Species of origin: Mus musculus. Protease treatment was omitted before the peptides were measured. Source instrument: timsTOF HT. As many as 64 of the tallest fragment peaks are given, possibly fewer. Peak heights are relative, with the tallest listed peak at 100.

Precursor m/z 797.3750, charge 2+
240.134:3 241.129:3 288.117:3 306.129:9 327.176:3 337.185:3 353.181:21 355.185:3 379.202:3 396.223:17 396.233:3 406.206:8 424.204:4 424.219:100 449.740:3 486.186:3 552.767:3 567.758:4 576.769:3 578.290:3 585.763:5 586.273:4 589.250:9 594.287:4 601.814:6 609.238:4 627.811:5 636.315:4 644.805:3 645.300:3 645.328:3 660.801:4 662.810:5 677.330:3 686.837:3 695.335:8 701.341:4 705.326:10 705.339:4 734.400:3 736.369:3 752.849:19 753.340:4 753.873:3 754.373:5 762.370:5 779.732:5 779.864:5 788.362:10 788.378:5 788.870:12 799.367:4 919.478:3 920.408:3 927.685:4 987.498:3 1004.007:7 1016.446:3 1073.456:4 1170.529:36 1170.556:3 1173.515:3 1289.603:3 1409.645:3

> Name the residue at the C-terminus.
Residue: alanine (A).

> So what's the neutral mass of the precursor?
Computed: 1592.735 Da. Method: (m/z − 1.00728) × 2.

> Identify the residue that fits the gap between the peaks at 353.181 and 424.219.
The difference is 71.038, which corresponds to alanine (A), residue mass 71.037.

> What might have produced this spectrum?
SPPAAPGPKDSPGETDA, secure

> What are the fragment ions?
mz,ion
240.134,internal-PAA
288.117,y3-18
306.129,y3
337.185,internal-PPAA
353.181,b4
396.223,a5
406.206,b5-18
424.219,b5
576.769,y12-18(2+)
578.290,b7
585.763,y12(2+)
589.250,y6
644.805,b14(2+)
695.335,b15(2+)
705.326,y15(2+)
752.849,b16(2+)
788.362,precursor-18(2+)
788.870,precursor-17(2+)
987.498,b11-18
1016.446,y10
1073.456,y11
1170.529,y12
1409.645,y15

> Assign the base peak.
m/z 424.219: b5, the first 5 residues (SPPAA), charge 1+.

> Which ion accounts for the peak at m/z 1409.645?
It is y15 at m/z 1409.645: the last 15 residues (PAAPGPKDSPGETDA), charge 1+.

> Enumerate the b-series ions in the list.
b4, b5, b7, b14, b15 and b16.